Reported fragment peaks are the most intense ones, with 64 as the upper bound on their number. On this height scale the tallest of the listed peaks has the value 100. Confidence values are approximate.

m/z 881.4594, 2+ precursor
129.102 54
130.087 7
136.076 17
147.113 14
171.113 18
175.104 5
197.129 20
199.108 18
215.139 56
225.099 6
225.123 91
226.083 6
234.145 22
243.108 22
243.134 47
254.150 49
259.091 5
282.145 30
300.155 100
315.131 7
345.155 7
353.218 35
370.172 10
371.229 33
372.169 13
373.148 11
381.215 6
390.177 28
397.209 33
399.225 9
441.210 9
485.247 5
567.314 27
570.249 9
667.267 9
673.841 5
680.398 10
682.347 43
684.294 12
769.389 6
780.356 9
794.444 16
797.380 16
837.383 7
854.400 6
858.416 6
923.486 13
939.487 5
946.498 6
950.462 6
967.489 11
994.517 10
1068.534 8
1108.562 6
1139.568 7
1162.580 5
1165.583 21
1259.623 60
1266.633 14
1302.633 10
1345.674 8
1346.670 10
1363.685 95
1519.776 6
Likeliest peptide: ELGVPTGNAENIGIYSK - high, 99%
Chemical formula: C77H124N20O27
Monoisotopic mass: 1760.8945 Da
Intensity explained: 76%
Backbone bonds with an ion: 14 of 16
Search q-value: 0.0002
Source protein: Long-chain-fatty-acid--CoA ligase (acs-13, V6CLI5)
Taxon: Caenorhabditis elegans
Measured neutral mass: 1760.904 Da
Order not fixed by the main ion series: E1-L2, G13-I14
What each peak is:
129.102 54 y1-H2O
130.087 7 y1-NH3
136.076 17 Y immonium
147.113 14 y1
171.113 18 int LG
175.104 5 unassigned
197.129 20 int VP
199.108 18 int PT
215.139 56 a2
225.099 6 unassigned
225.123 91 b2-H2O
226.083 6 unassigned
234.145 22 y2
243.108 22 int GNA
243.134 47 b2
254.150 49 int GVP
259.091 5 unassigned
282.145 30 b3-H2O
300.155 100 b3
315.131 7 int NAE
345.155 7 unassigned
353.218 35 unassigned
370.172 10 int PTGN
371.229 33 a4
372.169 13 unassigned
373.148 11 unassigned
381.215 6 b4-H2O
390.177 28 unassigned
397.209 33 y3
399.225 9 b4
441.210 9 int PTGNA
485.247 5 unassigned
567.314 27 y5
570.249 9 int PTGNAE
667.267 9 unassigned
673.841 5 unassigned
680.398 10 y6
682.347 43 y13++
684.294 12 unassigned
769.389 6 unassigned
780.356 9 unassigned
794.444 16 y7
797.380 16 unassigned
837.383 7 unassigned
854.400 6 unassigned
858.416 6 unassigned
923.486 13 y8
939.487 5 unassigned
946.498 6 unassigned
950.462 6 b10-H2O
967.489 11 unassigned
994.517 10 y9
1068.534 8 unassigned
1108.562 6 y10
1139.568 7 unassigned
1162.580 5 unassigned
1165.583 21 y11
1259.623 60 unassigned
1266.633 14 y12
1302.633 10 unassigned
1345.674 8 y13-H2O
1346.670 10 y13-NH3
1363.685 95 y13
1519.776 6 y15

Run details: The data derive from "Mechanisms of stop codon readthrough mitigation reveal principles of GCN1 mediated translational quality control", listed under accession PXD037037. Species in the dataset: Caenorhabditis elegans and Homo sapiens. The protease used was trypsin. The instrument was Q Exactive HF, and the fragmentation method was HCD.